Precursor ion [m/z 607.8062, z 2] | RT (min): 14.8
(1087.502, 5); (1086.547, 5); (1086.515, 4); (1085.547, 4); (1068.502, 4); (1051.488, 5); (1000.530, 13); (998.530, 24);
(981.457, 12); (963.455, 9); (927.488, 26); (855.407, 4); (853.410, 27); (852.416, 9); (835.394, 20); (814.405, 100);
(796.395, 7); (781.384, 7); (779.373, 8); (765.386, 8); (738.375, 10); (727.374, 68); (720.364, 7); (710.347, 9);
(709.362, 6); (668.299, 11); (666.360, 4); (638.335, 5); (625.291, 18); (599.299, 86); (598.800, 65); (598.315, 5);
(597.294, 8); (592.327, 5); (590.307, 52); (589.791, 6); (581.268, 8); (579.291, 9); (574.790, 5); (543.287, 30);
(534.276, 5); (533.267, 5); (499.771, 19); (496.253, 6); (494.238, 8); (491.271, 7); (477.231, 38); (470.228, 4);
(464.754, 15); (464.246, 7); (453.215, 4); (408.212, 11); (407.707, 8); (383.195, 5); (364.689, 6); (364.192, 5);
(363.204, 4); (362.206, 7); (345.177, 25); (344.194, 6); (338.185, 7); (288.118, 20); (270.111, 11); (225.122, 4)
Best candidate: no reliable match

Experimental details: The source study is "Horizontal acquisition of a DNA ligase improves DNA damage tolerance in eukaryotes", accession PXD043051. Material from Adineta vaga was analysed. The sample: material: whole animal soluble protein extract. Proteins were cut into peptides with trypsin. The experiment used timsTOF Pro as its mass spectrometer.